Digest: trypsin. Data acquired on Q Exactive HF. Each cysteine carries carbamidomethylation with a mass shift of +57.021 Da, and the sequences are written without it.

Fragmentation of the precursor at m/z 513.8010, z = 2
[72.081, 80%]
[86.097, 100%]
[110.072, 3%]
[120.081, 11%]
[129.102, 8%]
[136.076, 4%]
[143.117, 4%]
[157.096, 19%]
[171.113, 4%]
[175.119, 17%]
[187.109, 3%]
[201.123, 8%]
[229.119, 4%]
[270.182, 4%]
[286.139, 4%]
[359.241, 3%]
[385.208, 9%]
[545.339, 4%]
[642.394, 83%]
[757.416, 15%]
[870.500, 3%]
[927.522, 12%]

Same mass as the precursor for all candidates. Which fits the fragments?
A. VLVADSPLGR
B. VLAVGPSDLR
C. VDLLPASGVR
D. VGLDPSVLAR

D.

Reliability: 99%
Annotation: 86.10: imm(L/I), 642.39: y6, 72.08: imm(V), 157.10: b2, 175.12: y1, 757.42: y7, 927.52: y9, 385.21: b4, 129.10: a2, 201.12: LD-CO internal, 545.34: y5, 171.11: GL internal, 286.14: GLD internal, 143.12: GL-CO internal, 270.18: b3, 229.12: LD internal, 187.11: SV internal, 359.24: y3, 870.50: y8